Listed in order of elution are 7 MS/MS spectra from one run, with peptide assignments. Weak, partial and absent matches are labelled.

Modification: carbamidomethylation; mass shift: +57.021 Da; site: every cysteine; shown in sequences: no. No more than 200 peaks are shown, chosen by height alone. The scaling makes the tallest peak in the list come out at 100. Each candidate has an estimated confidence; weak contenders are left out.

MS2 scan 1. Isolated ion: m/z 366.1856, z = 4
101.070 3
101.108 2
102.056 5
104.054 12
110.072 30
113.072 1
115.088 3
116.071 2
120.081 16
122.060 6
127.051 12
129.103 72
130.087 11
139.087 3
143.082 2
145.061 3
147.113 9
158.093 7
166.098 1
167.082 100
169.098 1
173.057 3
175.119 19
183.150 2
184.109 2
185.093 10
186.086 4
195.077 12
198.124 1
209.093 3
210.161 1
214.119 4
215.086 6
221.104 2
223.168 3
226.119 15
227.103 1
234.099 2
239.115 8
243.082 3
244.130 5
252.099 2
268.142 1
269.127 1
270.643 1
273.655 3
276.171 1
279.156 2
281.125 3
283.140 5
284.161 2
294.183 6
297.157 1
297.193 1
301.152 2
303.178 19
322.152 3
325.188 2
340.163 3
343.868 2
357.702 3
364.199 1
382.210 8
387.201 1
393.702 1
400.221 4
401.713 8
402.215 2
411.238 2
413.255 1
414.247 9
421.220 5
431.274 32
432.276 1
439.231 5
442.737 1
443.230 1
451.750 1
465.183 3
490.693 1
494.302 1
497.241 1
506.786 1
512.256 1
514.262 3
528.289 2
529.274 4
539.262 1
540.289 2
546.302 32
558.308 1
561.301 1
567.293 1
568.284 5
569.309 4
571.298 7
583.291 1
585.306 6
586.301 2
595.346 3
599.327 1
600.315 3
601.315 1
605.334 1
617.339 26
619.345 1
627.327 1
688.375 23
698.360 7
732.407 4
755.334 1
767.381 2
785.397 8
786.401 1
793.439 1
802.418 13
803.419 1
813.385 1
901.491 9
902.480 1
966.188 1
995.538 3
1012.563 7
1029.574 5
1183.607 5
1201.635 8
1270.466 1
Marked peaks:
175.12  y1
303.18  y2
431.27  y3
546.30  y4
273.66  y4²⁺
617.34  y5
688.38  y6
802.42  y7
401.71  y7²⁺
268.14  y7³⁺
901.49  y8
1029.57  y9
343.87  y9³⁺
382.21  y10³⁺
1201.64  y11
281.13  b5²⁺
158.09  y1-NH3
414.25  y3-NH3
528.29  y4-H2O
529.27  y4-NH3
599.33  y5-H2O
600.32  y5-NH3
785.40  y7-NH3
442.74  y8-NH3²⁺
1012.56  y9-NH3
506.79  y9-NH3²⁺
243.08  b2-H2O
102.06  a1
301.15  internal-GDK
400.22  internal-GDKV
413.26  internal-KVNA
443.23  internal-ADKQ
101.07  Q immonium
101.11  K immonium
104.05  M immonium
402.22  y7²⁺+i
432.28  y3+i
601.32  y5-NH3+i
786.40  y7-NH3+i
803.42  y7+i
Putative peptide: EMGDKVNAADKQR
Probability: 99%
Also possible: none in contention

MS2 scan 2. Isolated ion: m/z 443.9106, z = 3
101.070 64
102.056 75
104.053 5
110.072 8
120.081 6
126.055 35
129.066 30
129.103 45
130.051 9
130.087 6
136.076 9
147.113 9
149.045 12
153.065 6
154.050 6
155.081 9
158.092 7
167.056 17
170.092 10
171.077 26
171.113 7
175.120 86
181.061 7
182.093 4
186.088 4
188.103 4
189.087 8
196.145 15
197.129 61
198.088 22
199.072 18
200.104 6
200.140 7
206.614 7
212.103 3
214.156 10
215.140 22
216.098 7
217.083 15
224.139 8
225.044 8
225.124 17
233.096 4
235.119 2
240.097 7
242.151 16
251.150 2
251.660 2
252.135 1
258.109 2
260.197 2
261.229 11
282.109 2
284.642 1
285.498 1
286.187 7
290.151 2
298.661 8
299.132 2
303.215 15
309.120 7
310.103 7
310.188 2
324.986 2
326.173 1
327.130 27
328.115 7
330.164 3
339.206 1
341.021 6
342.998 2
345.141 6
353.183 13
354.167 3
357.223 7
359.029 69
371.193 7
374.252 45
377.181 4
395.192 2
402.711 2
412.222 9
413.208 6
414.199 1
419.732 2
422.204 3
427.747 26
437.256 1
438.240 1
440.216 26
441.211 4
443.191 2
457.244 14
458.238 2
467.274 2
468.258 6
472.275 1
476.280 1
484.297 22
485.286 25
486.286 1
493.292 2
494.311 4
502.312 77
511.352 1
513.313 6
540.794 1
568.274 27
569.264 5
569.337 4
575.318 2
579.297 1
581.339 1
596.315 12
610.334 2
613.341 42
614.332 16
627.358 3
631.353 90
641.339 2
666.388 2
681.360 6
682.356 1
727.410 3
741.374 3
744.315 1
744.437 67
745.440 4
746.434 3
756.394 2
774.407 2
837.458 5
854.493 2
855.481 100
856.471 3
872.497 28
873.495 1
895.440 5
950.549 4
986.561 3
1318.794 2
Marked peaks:
175.12  y1
303.22  y2
374.25  y3
502.31  y4
251.66  y4²⁺
631.35  y5
744.44  y6
872.50  y7
493.29  y8²⁺
216.10  b2
345.14  b3
158.09  y1-NH3
286.19  y2-NH3
357.22  y3-NH3
484.30  y4-H2O
485.29  y4-NH3
613.34  y5-H2O
614.33  y5-NH3
727.41  y6-NH3
854.49  y7-H2O
427.75  y7-H2O²⁺
198.09  b2-H2O
199.07  b2-NH3
327.13  b3-H2O
328.12  b3-NH3
440.22  b4-H2O
568.27  b5-H2O
569.26  b5-NH3
681.36  b6-H2O
101.07  a1
188.10  a2
189.09  internal-SE-CO
200.10  internal-QA
200.14  internal-AK
214.16  internal-IQ-CO
217.08  internal-SE
240.10  internal-EQ-H2O
242.15  internal-IQ
258.11  internal-EQ
330.16  internal-SEI
353.18  internal-EIQ-H2O
371.19  internal-EIQ
457.24  internal-EQAK
102.06  E immonium
486.29  y4-NH3+i
745.44  y6+i
873.50  y7+i
Putative peptide: QSEIQLEQAKR
Probability: 99%
Also possible: none in contention

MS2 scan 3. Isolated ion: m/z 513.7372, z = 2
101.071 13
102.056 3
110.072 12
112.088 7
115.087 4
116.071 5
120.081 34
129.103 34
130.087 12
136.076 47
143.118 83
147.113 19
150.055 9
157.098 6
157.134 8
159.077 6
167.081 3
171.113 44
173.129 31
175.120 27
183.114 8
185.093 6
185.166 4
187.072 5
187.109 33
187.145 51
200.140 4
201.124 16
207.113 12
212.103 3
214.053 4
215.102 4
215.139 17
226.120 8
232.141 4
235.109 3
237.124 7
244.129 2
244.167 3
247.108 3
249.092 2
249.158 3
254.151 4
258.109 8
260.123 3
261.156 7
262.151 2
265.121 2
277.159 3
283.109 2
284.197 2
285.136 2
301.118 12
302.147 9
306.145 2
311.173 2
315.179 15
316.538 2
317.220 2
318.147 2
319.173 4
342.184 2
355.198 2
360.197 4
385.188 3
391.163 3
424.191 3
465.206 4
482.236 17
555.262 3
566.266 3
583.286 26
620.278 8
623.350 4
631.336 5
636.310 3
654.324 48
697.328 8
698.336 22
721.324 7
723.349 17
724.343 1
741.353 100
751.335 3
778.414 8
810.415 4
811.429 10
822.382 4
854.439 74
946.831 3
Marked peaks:
175.12  y1
232.14  y2
360.20  y3
620.28  y5
721.32  y6
159.08  b2
306.15  b3
101.07  Q immonium
102.06  E immonium
112.09  R-NH3 immonium
120.08  F immonium
Putative peptide: TGFTMEQGR
Probability: 40%
Also possible: none in contention
Probably mixed in: AVLSATYSGR (2+, m/z 512.78): b2 171.11, b3 284.20, y3 319.17, y4 482.24, y5 583.29, y6 654.32, y7 741.35, y8 854.44

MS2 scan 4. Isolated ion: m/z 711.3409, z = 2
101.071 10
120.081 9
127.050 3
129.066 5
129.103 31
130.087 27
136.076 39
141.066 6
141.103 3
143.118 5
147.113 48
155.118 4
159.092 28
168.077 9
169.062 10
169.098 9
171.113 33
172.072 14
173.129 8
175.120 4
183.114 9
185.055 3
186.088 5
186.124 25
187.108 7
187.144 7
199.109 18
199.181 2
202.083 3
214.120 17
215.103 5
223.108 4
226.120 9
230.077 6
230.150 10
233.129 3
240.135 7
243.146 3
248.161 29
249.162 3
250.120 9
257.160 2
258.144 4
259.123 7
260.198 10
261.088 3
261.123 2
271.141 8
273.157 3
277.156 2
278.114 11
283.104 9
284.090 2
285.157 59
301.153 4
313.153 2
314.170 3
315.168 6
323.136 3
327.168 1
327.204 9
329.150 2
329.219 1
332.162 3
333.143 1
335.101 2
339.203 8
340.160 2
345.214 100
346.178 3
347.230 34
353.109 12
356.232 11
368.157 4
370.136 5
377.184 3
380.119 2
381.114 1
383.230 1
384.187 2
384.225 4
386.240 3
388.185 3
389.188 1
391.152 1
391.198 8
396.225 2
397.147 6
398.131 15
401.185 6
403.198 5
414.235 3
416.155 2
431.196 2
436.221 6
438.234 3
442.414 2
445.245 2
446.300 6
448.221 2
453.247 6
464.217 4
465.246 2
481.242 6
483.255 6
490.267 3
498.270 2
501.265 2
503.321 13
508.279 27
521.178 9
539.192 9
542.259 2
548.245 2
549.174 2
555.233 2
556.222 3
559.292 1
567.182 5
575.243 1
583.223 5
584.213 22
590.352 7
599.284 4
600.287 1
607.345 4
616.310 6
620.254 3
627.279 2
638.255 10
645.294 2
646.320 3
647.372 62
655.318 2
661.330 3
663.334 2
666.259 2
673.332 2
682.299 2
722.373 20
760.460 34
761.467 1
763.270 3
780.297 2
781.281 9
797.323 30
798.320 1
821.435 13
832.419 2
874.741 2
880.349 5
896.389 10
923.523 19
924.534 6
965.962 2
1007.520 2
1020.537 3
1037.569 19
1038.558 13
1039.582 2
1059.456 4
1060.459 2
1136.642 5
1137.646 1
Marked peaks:
147.11  y1
248.16  y2
345.21  y3
508.28  y4
607.35  y5
722.37  y6
821.44  y7
1007.52  y8
186.09  b2
129.10  y1-H2O
130.09  y1-NH3
230.15  y2-H2O
327.20  y3-H2O
490.27  y4-H2O
168.08  b2-H2O
169.06  b2-NH3
283.10  b3-H2O
284.09  b3-NH3
397.15  b4-H2O
398.13  b4-NH3
583.22  b5-H2O
584.21  b5-NH3
682.30  b6-H2O
797.32  b7-H2O
896.39  b8-H2O
1059.46  b9-H2O
101.07  a1
314.17  internal-VDV
401.19  internal-WVD
416.16  internal-DNW
136.08  Y immonium
159.09  W immonium
249.16  y2+i
798.32  b7-H2O+i
1060.46  b9-H2O+i
Putative peptide: QGDNWVDVYPTK
Probability: 99%
Also possible: none in contention
Probably mixed in: IGNVNYLGSGVSIK (2+, m/z 710.90): b2 171.11, y2 260.20, b3 285.16, y3 347.23, b4 384.23, y4 446.30, b5 498.27, y5 503.32, y6 590.35, y7 647.37, b6 661.33, y8 760.46, y9 923.52, y10 1037.57

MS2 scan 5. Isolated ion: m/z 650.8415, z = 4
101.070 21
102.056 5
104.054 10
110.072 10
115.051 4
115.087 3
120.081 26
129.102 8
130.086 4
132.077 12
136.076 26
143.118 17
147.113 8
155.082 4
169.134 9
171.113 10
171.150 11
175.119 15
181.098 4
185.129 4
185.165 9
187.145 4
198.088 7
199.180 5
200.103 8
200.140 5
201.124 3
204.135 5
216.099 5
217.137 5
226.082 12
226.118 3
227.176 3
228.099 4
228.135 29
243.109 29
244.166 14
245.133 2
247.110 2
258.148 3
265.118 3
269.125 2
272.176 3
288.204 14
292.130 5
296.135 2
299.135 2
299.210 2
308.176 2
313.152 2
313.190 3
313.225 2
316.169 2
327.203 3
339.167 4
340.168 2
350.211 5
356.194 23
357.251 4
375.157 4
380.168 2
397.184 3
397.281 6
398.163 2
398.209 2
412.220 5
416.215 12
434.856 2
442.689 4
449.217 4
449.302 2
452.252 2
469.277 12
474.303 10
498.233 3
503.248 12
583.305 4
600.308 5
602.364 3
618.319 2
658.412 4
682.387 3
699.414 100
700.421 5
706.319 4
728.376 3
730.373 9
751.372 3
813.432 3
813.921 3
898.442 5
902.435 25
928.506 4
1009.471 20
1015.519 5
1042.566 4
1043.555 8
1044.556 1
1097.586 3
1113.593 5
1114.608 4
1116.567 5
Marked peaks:
175.12  y1
288.20  y2
474.30  y4
602.36  y5
699.41  y6
350.21  y6²⁺
1042.57  y9
1113.59  y10
243.11  b2
356.19  b3
469.28  b4
600.31  b5
728.38  b6
682.39  y6-NH3
226.08  b2-NH3
339.17  b3-NH3
452.25  b4-NH3
313.15  internal-PQS
316.17  internal-AML
412.22  internal-PQSV
101.07  Q immonium
104.05  M immonium
340.17  b3-NH3+i
700.42  y6+i
Putative peptide: NQILMQSGTAMLAQANTQPQSVIR
Probability: 99%
Also possible: none in contention

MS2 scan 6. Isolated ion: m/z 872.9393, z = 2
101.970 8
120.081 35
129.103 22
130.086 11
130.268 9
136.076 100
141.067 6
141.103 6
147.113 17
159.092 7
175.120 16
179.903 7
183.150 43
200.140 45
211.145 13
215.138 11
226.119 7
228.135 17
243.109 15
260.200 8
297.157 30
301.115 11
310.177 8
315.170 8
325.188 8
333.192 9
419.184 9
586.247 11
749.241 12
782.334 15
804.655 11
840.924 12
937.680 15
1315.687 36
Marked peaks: none made
Putative peptide: unassigned

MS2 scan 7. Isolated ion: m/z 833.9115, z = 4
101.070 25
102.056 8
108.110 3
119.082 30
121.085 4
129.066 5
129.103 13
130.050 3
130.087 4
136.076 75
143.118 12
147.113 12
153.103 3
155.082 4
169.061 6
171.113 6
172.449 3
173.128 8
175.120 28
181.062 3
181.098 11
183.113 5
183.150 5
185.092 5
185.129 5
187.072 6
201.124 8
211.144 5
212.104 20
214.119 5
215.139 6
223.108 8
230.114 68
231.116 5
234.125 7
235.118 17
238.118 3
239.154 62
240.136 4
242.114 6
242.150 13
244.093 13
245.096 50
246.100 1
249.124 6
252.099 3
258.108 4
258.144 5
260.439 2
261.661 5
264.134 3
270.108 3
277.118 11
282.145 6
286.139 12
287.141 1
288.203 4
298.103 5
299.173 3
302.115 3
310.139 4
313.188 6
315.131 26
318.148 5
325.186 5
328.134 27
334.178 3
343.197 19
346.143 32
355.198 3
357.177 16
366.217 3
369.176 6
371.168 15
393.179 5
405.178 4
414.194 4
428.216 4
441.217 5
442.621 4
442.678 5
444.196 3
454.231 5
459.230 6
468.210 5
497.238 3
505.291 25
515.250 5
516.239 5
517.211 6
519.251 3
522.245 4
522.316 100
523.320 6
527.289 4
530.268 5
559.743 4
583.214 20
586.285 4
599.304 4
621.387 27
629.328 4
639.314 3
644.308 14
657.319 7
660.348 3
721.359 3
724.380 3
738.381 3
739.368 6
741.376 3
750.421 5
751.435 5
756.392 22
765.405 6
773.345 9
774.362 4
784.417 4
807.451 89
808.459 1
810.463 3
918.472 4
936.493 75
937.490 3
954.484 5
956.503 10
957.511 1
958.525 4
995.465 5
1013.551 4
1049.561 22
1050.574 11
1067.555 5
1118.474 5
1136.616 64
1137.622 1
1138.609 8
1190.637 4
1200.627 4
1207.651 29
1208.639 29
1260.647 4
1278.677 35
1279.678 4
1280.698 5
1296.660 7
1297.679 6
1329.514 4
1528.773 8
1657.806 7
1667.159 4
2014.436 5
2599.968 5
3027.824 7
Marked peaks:
175.12  y1
288.20  y2
522.32  y4
261.66  y4²⁺
621.39  y5
750.42  y6
807.45  y7
936.49  y8
1049.56  y9
1136.62  y10
1207.65  y11
1278.68  y12
1528.77  y14
1657.81  y15
230.11  b2
343.20  b3
586.29  b5
657.32  b6
756.39  b7
505.29  y4-NH3
918.47  y8-H2O
1190.64  y11-NH3
1260.65  y12-H2O
212.10  b2-H2O
325.19  b3-H2O
454.23  b4-NH3
639.31  b6-H2O
738.38  b7-H2O
739.37  b7-NH3
629.33  a6
143.12  internal-AV-CO
171.11  internal-AV
173.13  internal-SL-CO
183.11  internal-SL-H2O
187.07  internal-DA
201.12  internal-SL
215.14  internal-TL
235.12  internal-PH
242.15  internal-QL
244.09  internal-QD
245.10  internal-PM[+15.9949]
249.12  internal-EF-CO
258.11  internal-QE
277.12  internal-EF
286.14  internal-DAV
299.17  internal-LGQ
315.13  internal-QDA
328.13  internal-PM[+15.9949]T-H2O
346.14  internal-PM[+15.9949]T
357.18  internal-LQD
393.18  internal-SYAA
405.18  internal-QEF
428.22  internal-LQDA
459.23  internal-PM[+15.9949]TL
644.31  internal-PM[+15.9949]TLGQ
101.07  Q immonium
102.06  E immonium
136.08  Y immonium
231.12  b2+i
246.10  internal-PM[+15.9949]+i
287.14  internal-DAV+i
523.32  y4+i
808.46  y7+i
937.49  y8+i
1137.62  y10+i
1279.68  y12+i
Putative peptide: TQLQDAVPM[+15.9949]TLGQEFESYAASLEGEVPHIR
Probability: 99%
Also possible: none in contention

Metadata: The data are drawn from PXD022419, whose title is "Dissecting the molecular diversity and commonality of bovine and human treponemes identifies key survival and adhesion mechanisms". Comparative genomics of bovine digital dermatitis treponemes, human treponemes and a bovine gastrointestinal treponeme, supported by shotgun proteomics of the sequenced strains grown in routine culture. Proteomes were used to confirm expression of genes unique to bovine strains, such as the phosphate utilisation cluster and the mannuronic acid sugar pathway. Recorded for this sample: organism: Treponema sp. T19; material: cell pellet. Enzymatic digestion was performed using trypsin. Acquisition instrument: Q Exactive.